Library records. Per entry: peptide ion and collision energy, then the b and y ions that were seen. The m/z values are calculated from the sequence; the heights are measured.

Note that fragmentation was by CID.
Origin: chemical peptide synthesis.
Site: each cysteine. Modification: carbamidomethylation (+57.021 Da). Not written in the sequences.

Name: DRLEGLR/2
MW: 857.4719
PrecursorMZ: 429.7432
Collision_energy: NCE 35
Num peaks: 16
175.119 8 y1
237.637 1 y4^2+
257.635 1 b4^2+
272.135 3 b2
286.145 1 b5^2+
288.203 1 y2
294.179 1 y5^2+
342.687 1 b6^2+
345.224 15 y3
372.230 100 y6^2+
385.219 1 b3
474.267 7 y4
514.262 10 b4
571.283 4 b5
587.351 13 y5
684.367 13 b6

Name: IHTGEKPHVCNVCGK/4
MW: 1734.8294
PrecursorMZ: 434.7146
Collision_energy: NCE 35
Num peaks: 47
126.079 1 b2^2+
147.113 2 y1
176.603 1 b3^2+
182.586 1 y3^2+
204.134 7 y2
205.113 2 b4^2+
232.120 6 y4^2+
251.150 41 b2
255.141 1 b7^3+
289.142 1 y5^2+
300.828 6 b8^3+
333.851 11 b9^3+
352.198 9 b3
364.165 100 y3
369.157 9 y6^2+
382.208 3 b7^2+
387.194 15 b10^3+
400.199 7 y10^3+
409.219 5 b4
418.691 53 y7^2+
443.213 21 y11^3+
450.738 41 b8^2+
458.231 10 b12^3+
462.220 5 y12^3+
463.233 21 y4
487.221 4 y8^2+
495.903 65 y13^3+
500.272 14 b9^2+
511.575 2 b13^3+
530.582 27 b14^3+
538.262 15 b5
577.276 28 y5
580.287 13 b10^2+
599.795 6 y10^2+
637.309 99 b11^2+
664.316 1 y11^2+
666.357 2 b6
686.843 17 b12^2+
692.827 8 y12^2+
737.307 16 y6
743.350 5 y13^2+
763.410 1 b7
836.375 3 y7
900.469 1 b8
973.434 1 y8
999.537 1 b9
1070.487 1 y9

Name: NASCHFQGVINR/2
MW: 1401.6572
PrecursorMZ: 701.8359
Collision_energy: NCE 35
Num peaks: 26
273.119 2 b3
289.162 9 y2
359.142 3 b6^2+
402.246 28 y3
417.235 2 y7^2+
423.172 2 b7^2+
433.150 3 b4
485.764 23 y8^2+
501.217 8 b9^2+
501.314 8 y4
558.336 51 y5
570.209 19 b5
609.296 100 y10^2+
644.814 34 y11^2+
686.394 56 y6
717.277 20 b6
833.463 64 y7
845.336 25 b7
902.357 7 b8
970.522 41 y8
1001.426 23 b9
1114.510 16 b10
1130.552 16 y9
1217.584 9 y10
1228.553 5 b11
1288.621 1 y11

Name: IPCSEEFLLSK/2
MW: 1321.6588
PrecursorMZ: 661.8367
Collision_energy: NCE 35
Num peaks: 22
211.144 1 b2
234.145 2 y2
304.194 1 y5^2+
347.229 2 y3
371.175 2 b3
433.237 1 y7^2+
458.207 1 b4
460.313 2 y4
556.768 8 y9^2+
587.249 1 b5
605.295 100 y10^2+
607.381 4 y5
716.292 1 b6
736.424 2 y6
863.360 2 b7
865.467 3 y7
952.499 9 y8
976.444 4 b8
1089.529 2 b9
1112.529 12 y9
1176.561 1 b10
1209.582 2 y10

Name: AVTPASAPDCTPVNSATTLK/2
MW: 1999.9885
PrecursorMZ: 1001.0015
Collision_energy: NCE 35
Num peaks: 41
361.245 1 y3
369.213 1 b4
440.250 1 b5
462.292 1 y4
516.290 1 y10^2+
527.282 1 b6
533.329 1 y5
596.306 1 y11^2+
598.320 9 b7
620.361 1 y6
695.372 1 b8
702.345 4 y13^2+
734.404 2 y7
737.864 2 y14^2+
781.380 2 y15^2+
810.399 1 b9
816.898 1 y16^2+
833.473 1 y8
865.425 100 y17^2+
915.949 29 y18^2+
930.525 12 y9
965.483 1 y19^2+
970.430 2 b10
1031.573 4 y10
1071.478 3 b11
1168.530 1 b12
1191.604 5 y11
1267.599 1 b13
1306.631 2 y12
1381.642 1 b14
1403.683 70 y13
1468.674 1 b15
1474.721 8 y14
1539.711 1 b16
1561.753 5 y15
1632.790 1 y16
1640.758 1 b17
1729.843 2 y17
1741.806 1 b18
1830.890 1 y18
1854.890 1 b19

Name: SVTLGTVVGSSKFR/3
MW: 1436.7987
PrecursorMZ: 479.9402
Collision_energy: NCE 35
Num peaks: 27
175.119 1 y1
187.108 8 b2
269.161 1 y4^2+
288.155 2 b3
312.677 1 y5^2+
322.187 1 y2
341.188 1 y6^2+
390.722 1 y7^2+
401.239 2 b4
440.256 1 y8^2+
450.282 1 y3
458.261 1 b5
490.780 2 y9^2+
519.291 17 y10^2+
537.314 1 y4
559.309 1 b6
575.833 8 y11^2+
624.346 1 y5
626.356 100 y12^2+
632.351 1 b13^2+
658.377 1 b7
675.891 1 y13^2+
681.368 1 y6
757.445 1 b8
780.436 1 y7
814.467 1 b9
901.499 1 b10

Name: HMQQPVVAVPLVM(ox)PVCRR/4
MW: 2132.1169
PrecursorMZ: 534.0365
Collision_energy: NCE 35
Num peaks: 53
166.114 1 y2^2+
175.119 1 y1
197.445 1 y4^3+
199.086 1 b3^2+
229.795 1 y5^3+
246.129 1 y3^2+
263.116 1 b4^2+
269.107 1 b2
311.642 8 b5^2+
311.830 8 y7^3+
331.220 1 y2
349.525 1 y8^3+
361.176 15 b6^2+
381.876 20 y9^3+
397.165 2 b3
410.710 14 b7^2+
414.898 4 y10^3+
417.707 1 y6^2+
446.229 41 b8^2+
467.241 2 y7^2+
471.600 2 y12^3+
491.251 2 y3
495.763 63 b9^2+
504.623 1 y13^3+
523.784 1 y8^2+
525.224 26 b4
536.974 1 y14^3+
544.289 1 b10^2+
572.310 100 y9^2+
579.660 1 y15^3+
590.319 1 y4
600.832 1 b11^2+
621.844 11 y10^2+
622.277 11 b5
622.346 11 y16^3+
650.366 6 b12^2+
653.676 1 b17^3+
657.363 28 y11^2+
666.027 1 y17^3+
687.372 3 y5
706.897 57 y12^2+
721.345 7 b6
772.410 1 b14^2+
804.957 1 y14^2+
820.413 2 b7
834.407 1 y6
891.451 11 b8
933.476 1 y7
980.010 1 b17^2+
990.519 1 b9
998.536 1 y17^2+
1046.560 1 y8
1200.656 1 b11

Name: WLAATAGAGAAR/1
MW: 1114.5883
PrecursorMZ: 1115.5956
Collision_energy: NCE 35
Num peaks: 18
317.193 4 y3
371.208 39 b3
374.215 35 y4
442.245 36 b4
445.252 43 y5
502.273 77 y6
543.293 27 b5
573.310 75 y7
614.330 33 b6
671.351 72 b7
674.358 44 y8
742.388 58 b8
745.395 99 y9
799.410 96 b9
816.432 100 y10
870.447 99 b10
929.516 64 y11
941.484 87 b11

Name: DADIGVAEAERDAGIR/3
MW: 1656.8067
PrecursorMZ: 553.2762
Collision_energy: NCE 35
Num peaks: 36
173.116 1 y3^2+
175.119 3 y1
187.071 3 b2
266.148 1 y5^2+
288.203 1 y2
302.098 13 b3
344.198 1 y6^2+
345.224 1 y3
408.720 1 y7^2+
415.182 9 b4
416.262 3 y4
444.238 2 y8^2+
472.204 2 b5
508.760 3 y9^2+
531.289 1 y5
544.278 12 y10^2+
564.270 1 b11^2+
571.272 5 b6
593.812 6 y11^2+
621.784 1 b12^2+
622.323 100 y12^2+
642.309 1 b7
657.302 1 b13^2+
678.865 19 y13^2+
685.813 1 b14^2+
687.390 2 y6
736.379 28 y14^2+
771.352 1 b8
816.432 1 y7
842.389 1 b9
887.469 1 y8
971.432 1 b10
1087.549 1 y10
1127.533 1 b11
1186.617 1 y11
1242.560 1 b12

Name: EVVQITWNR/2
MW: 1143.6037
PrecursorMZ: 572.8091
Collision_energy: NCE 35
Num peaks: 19
175.119 10 y1
229.118 18 b2
289.162 37 y2
328.187 13 b3
345.190 1 y5^2+
409.219 29 y6^2+
456.245 17 b4
458.754 74 y7^2+
475.241 87 y3
508.288 2 y8^2+
569.329 1 b5
576.289 47 y4
670.377 20 b6
689.373 100 y5
817.432 71 y6
856.456 6 b7
916.500 36 y7
970.499 5 b8
1015.568 1 y8